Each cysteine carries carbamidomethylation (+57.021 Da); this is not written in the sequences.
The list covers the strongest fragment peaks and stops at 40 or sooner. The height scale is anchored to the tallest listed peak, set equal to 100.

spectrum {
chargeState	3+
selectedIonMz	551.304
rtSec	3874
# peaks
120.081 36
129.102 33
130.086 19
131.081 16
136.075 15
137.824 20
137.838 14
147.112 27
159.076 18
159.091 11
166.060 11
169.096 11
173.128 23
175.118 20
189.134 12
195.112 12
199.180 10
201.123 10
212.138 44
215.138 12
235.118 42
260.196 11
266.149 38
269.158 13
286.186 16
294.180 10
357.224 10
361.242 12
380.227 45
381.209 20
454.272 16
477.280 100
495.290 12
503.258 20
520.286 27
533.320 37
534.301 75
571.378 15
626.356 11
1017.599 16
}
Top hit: ASLEPHTMLTPLTLK
Posterior probability: 0.99
Modifications: none; Monoisotopic mass: 1650.9015 Da; Share of listed intensity explained: 19%; Backbone bonds with an ion: 7 of 14; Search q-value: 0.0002; Source protein: Zinc finger protein 292 (Zfp292, Q9Z2U2); Position in protein: 1692-1706; Taxon: Mus musculus; Precursor neutral mass: 1650.890 Da; Residues the ladder does not order: A1-S2, L3-E4, P5-H6, T7-T10, P11-L12
Assigned peaks: 129.10 -> y1-H2O, 130.09 -> y1-NH3, 131.08 -> a2, 147.11 -> y1, 159.08 -> b2, 260.20 -> y2, 361.24 -> y3, 571.38 -> y5, 626.36 -> y11²⁺, 1017.60 -> y9

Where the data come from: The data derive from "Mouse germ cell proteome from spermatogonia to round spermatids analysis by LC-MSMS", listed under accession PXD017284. Species: Mus musculus. Sample details: material: male germ cells; fraction: fraction 4. Protease used: trypsin. The fragmentation method was HCD, and the measurements were made on Q Exactive HF.